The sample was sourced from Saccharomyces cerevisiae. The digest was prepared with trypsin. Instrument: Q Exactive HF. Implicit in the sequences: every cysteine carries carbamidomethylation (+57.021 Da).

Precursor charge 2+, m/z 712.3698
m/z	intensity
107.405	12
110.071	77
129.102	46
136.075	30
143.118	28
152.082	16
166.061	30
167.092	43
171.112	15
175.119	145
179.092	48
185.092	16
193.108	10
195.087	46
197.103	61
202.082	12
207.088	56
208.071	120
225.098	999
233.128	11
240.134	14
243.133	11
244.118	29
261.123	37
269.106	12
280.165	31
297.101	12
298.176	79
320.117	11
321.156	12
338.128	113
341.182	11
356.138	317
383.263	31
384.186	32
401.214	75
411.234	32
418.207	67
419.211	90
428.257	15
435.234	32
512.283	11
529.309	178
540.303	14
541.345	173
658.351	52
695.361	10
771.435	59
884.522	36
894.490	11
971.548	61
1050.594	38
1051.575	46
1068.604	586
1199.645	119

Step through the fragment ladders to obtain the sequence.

The precursor's neutral mass is 1422.725 Da, given m/z 712.3698 and charge 2+.

y ladder, starting at 19.018 for water plus a proton, read from the C-terminus:
y1 175.119: +156.101 = R
y3 401.214: +226.095 = possibly E + P
y4 529.309: +128.095 = K
y5 658.351: +129.042 = E
y6 771.435: +113.084 = L/I
y7 884.522: +113.087 = L/I
y8 971.548: +87.026 = S
y9 1068.604: +97.056 = P
y10 1199.645: +131.041 = M
Subtracting the last y ion from MH+: 224.09 = possibly H + S

From the N-terminus, the b series, with one proton (1.007) as its origin:
b2 225.098: +224.091 = possibly H + S
b3 356.138: +131.040 = M

These steps get as far as (224.091 Da)MPSLLEK(226.095 Da)R, leaving the gaps open. Mass does not tell L from I, so L stands for either.

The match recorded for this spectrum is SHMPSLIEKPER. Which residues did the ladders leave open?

224.091 = SH (calculated 224.091)
226.095 = PE (calculated 226.095)
Peptide mass: 1422.729 Da (calculated).

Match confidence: very strong, 99%
Assigned peaks: 110.07 = imm. H, 175.12 = y1, 185.09 = internal PS, 197.10 = a2, 207.09 = b2-H2O, 225.10 = b2, 243.13 = internal IE, 269.11 = internal HM, 280.17 = internal PSL-H2O, 298.18 = internal PSL, 338.13 = b3-H2O, 356.14 = b3, 384.19 = y3-NH3, 401.21 = y3, 512.28 = y4-NH3, 529.31 = y4, 540.30 = internal PSLIE, 658.35 = y5, 771.44 = y6, 884.52 = y7, 971.55 = y8, 1050.59 = y9-H2O, 1051.58 = y9-NH3, 1068.60 = y9, 1199.65 = y10